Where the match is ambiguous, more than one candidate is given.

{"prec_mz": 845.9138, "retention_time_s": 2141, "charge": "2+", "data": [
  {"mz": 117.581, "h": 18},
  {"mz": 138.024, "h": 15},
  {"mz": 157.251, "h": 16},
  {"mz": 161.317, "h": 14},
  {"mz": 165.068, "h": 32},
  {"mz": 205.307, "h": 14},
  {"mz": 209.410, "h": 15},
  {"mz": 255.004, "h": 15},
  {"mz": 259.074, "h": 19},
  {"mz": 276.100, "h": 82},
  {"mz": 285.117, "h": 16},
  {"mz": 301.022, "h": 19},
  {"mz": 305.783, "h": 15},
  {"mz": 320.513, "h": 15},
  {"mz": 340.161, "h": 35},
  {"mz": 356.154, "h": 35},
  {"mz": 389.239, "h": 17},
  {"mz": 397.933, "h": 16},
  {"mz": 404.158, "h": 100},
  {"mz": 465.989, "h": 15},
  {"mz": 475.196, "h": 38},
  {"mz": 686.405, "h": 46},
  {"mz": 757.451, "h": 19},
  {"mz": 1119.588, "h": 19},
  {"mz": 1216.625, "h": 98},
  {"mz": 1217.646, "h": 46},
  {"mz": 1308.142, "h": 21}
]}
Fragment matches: y3 (389.239) | y6 (686.405) | y7 (757.451) | y11 (1119.588) | b2 (276.100) | b3 (404.158) | b4 (475.196) | b2-NH3 (259.074) | b3-CH4SO (340.161)
Leading candidate: M(ox)QQAPSTSSAPTVLEK
Estimated confidence: fairly high
Alternatives: nothing close
Modifications: oxidation on M1; Elemental formula: C70H119N19O27S; Mass error: -6.7 ppm; Share of listed intensity explained: 46%; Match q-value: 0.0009; Source protein: Putative Quinol-cytochrome c reductase, cytochrome b subunit (NITMOv2_0735, A0A0K2G872); Protein positions: 4-19

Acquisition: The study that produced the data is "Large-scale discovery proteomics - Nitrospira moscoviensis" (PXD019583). Sampled organism(s): Nitrospira moscoviensis. Sample details: run type: fraction series; strain: M-1; genome: NZ_CP011801.1; material: cells; medium: NOB mineral salts medium with nitrite; setting: membrane bioreactor, steady state; extract: soluble protein fraction, high pH reversed-phase fractionated; fraction: high pH fraction 2. Protease for the digest: trypsin. Spectra from Q Exactive.